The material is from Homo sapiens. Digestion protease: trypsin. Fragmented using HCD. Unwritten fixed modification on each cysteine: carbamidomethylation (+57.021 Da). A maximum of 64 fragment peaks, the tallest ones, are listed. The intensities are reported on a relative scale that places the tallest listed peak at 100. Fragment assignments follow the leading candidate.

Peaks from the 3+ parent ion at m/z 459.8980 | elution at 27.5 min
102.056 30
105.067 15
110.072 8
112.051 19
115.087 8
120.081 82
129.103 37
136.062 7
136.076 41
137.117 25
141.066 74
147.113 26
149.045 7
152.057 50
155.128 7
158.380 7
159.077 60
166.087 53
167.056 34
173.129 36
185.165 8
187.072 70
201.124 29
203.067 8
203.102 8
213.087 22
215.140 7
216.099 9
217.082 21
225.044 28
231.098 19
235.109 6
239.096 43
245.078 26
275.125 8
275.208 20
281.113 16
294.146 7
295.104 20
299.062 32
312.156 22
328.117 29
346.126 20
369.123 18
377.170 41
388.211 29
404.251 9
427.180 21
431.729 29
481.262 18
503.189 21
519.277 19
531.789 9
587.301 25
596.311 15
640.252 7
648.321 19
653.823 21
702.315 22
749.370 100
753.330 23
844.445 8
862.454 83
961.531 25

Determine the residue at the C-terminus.
The residue is lysine (K).

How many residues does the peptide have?
12 amino acid residues.

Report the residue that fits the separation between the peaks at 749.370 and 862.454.
Between the peaks lies a gap of 113.084, matching leucine or isoleucine (L/I), for which the residue mass is 113.084.

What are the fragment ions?
147.113 [y1], 275.208 [y2], 404.251 [y3], 519.277 [y4], 648.321 [y5], 749.370 [y6], 862.454 [y7], 431.729 [y7++], 961.531 [y8], 481.262 [y8++], 531.789 [y9++], 596.311 [y10++], 653.823 [y11++], 187.072 [b2], 129.103 [y1-H2O], 844.445 [y7-H2O], 587.301 [y10-H2O++], 159.077 [a2], 328.117 [int DQ(+0.98)T-H2O], 346.126 [int DQ(+0.98)T], 102.056 [imm E]

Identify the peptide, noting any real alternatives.
ADQ(+0.98)TVLTEDEKK (very high, 99%)

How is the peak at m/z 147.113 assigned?
m/z 147.113: y1, the last residue (K), charge 1+.